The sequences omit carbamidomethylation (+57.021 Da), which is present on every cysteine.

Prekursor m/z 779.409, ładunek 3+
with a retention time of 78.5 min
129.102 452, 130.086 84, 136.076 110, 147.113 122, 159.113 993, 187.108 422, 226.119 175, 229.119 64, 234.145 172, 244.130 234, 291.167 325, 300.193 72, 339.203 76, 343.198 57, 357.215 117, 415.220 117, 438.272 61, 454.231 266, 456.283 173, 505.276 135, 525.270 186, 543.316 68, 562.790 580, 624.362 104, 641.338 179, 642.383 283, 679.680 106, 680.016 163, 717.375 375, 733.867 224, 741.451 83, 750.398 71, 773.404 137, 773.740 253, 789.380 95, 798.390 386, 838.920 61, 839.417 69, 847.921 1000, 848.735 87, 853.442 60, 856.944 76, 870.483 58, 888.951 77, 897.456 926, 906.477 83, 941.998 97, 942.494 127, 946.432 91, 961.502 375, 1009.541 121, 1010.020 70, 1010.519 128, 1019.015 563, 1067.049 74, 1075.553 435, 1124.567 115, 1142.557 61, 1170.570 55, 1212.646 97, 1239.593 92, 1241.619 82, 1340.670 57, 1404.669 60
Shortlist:
* SVLDKVVENIDDRTQVAYGSK: firm
Modified residues: none; Monoisotopic mass: 2335.2020 Da; Matched intensity: 91%; Bonds covered: 18 of 20; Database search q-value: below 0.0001; Observed mass: 2335.205 Da; Order not shown by the fragments: N9-I10, T14-Q15
Peak assignments: 129.102 [y1-18] | 130.086 [y1-17] | 136.076 [immonium Y] | 147.113 [y1] | 159.113 [a2] | 187.108 [b2] | 229.119 [internal LD] | 234.145 [y2] | 244.130 [internal DK] | 291.167 [y3] | 300.193 [b3] | 343.198 [internal DKV] | 357.215 [internal LDK] | 415.220 [b4] | 454.231 [y4] | 456.283 [internal VLDK] | 505.276 [y9^2] | 525.270 [y5] | 543.316 [b5] | 562.790 [y10^2] | 642.383 [b6] | 679.680 [y18^3] | 680.016 [y18^3 iso1] | 717.375 [y19^3] | 733.867 [y13^2] | 741.451 [b7] | 750.398 [y20^3] | 773.404 [p-18^3] | 773.740 [p-17^3] | 789.380 [y14-18^2] | 798.390 [y14^2] | 838.920 [y15-18^2] | 839.417 [y15-17^2] | 847.921 [y15^2] | 853.442 [y8] | 856.944 [b15^2] | 888.951 [y16-17^2] | 897.456 [y16^2] | 906.477 [b16^2] | 941.998 [b17^2] | 942.494 [b17^2 iso1] | 961.502 [y17^2] | 1009.541 [y9] | 1010.020 [y18-18^2] | 1010.519 [y18-18^2 iso1] | 1019.015 [y18^2] | 1067.049 [y19-17^2] | 1075.553 [y19^2] | 1124.567 [y10] | 1212.646 [b11] | 1239.593 [y11]

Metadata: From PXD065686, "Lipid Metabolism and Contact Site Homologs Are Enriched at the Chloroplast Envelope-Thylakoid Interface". The analysed material came from Lathyrus oleraceus. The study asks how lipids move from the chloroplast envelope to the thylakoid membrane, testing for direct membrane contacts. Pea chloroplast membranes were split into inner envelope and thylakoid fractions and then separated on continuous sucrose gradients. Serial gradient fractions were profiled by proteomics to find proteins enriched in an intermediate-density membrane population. Recorded for this sample: material: chloroplast membrane fraction; extract: sucrose gradient membrane fraction, in-gel tryptic digest. Proteins were subjected to digestion with trypsin. Spectrometer: Orbitrap Eclipse.